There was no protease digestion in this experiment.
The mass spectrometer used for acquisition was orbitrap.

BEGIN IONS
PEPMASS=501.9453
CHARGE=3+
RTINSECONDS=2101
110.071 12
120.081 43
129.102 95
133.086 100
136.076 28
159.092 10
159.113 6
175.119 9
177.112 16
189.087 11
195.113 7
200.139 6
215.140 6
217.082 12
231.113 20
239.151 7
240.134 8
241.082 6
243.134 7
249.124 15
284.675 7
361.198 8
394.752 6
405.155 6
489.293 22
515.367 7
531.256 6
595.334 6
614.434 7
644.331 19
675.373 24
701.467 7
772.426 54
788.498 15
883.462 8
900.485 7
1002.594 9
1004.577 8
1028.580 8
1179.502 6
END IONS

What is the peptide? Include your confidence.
{"EFAKKQPWWRK": 0.99}

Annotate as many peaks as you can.
mz,ion
489.29,y3 +WRK
675.37,y4 +W
772.43,y5 +P
900.49,y6 +Q
1028.58,y7 +K
129.10,y1-H2O
883.46,y6-NH3
249.12,a2
120.08,Imm-F
159.09,Imm-W

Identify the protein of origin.
FUN14 domain-containing protein 2 (FUNDC2, Q9BWH2), residues 58 to 68.

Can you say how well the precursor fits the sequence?
The calculated m/z is 501.9455, so the error is -0.4 ppm.

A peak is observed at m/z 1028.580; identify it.
What appears at m/z 1028.580 is y7, namely the last 7 residues (KQPWWRK), charge 1+.

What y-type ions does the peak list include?
y3, y4, y5, y6 and y7.